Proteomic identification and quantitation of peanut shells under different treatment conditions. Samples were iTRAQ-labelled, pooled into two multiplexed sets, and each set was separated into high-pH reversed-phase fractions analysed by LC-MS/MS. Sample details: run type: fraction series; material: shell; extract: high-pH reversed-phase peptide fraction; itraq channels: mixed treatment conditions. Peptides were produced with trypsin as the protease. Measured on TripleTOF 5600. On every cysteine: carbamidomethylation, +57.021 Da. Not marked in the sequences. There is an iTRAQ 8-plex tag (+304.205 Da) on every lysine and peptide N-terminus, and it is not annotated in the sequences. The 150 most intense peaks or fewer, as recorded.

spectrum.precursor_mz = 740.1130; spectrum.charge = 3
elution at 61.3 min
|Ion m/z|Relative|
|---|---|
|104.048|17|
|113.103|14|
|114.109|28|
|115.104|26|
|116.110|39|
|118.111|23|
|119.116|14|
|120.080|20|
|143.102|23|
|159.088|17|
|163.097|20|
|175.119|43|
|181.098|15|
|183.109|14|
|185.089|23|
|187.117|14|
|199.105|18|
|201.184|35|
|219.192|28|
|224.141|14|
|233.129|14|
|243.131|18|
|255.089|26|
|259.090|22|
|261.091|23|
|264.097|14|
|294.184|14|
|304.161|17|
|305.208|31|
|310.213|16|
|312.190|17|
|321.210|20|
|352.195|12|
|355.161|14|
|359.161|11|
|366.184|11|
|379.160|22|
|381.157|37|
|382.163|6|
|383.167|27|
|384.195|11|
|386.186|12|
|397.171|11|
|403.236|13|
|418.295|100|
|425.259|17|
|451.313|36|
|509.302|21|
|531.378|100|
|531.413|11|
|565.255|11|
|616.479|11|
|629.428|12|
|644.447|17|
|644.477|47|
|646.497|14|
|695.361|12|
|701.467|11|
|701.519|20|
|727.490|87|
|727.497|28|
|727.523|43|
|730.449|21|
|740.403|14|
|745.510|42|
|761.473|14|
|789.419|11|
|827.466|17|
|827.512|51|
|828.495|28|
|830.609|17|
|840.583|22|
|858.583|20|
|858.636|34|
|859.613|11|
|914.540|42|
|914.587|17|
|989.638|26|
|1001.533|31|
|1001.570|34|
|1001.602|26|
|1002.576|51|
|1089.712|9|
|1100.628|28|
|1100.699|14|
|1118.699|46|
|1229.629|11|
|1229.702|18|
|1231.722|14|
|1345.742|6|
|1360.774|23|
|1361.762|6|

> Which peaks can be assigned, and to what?
113.103 tag reporter; 114.109 tag reporter; 115.104 tag reporter; 116.110 tag reporter; 118.111 tag reporter; 119.116 tag reporter; 175.119 y1+; 294.184 internal PTI-H2O; 304.161 y2+; 312.190 internal PTI; 403.236 y3+; 418.295 b1+; 531.378 b2+; 616.479 a3+; 644.477 b3+; 727.497 b4-H2O+; 730.449 y6+; 745.510 b4+; 827.512 y7+; 840.583 b5-H2O+; 858.583 b5+; 914.540 y8+; 989.638 b6+; 1001.570 y9+; 1100.628 y10+; 1118.699 b7+

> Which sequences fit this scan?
{"LLLTLMEVSSPTIIVER": 0.99}

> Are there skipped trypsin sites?
There are none.

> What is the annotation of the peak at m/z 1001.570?
The identity of the m/z 1001.570 peak is y9+: the last 9 residues (SSPTIIVER), charge 1+.

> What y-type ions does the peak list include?
y1, y2, y3, y6, y7, y8, y9 and y10.